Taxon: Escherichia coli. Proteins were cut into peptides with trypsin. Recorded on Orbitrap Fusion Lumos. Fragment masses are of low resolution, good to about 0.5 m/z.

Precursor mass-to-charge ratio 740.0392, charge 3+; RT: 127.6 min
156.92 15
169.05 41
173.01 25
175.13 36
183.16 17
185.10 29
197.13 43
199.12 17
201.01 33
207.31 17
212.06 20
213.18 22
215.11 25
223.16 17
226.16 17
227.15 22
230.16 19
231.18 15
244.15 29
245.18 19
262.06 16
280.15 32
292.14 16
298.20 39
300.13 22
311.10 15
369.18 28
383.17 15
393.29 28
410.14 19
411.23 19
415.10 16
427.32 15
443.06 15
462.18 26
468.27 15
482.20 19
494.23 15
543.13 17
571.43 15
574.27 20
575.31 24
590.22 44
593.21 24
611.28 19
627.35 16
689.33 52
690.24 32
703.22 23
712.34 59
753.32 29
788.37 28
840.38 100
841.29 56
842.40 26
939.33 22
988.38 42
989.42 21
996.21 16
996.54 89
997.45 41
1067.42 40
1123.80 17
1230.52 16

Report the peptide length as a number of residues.
Length: 20 residues.

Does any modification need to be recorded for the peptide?
Modifications to report: none.

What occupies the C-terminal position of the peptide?
The residue is arginine (R).

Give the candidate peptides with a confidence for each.
PVTLYDVAEYAGVSYQTVSR
Match probability: 0.99

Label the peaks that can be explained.
169.05	a(2)
175.13	y(1)
197.13	b(2)
244.15	y(2)-H2O
262.06	y(2)
280.15	b(3)-H2O
298.20	b(3)
393.29	b(4)-H2O
411.23	b(4)
462.18	y(4)
574.27	b(5)
590.22	y(5)
689.33	b(6)
753.32	y(6)
788.37	b(7)
840.38	y(7)
841.29	y(7) M+1
939.33	y(8)
988.38	b(9)
989.42	b(9) M+1
996.54	y(9)
997.45	y(9) M+1
1067.42	y(10)
1230.52	y(11)

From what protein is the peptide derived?
Lactose operon repressor (lacI, P03023), residues 3 to 22; the same sequence is also encoded elsewhere (other genes: 1).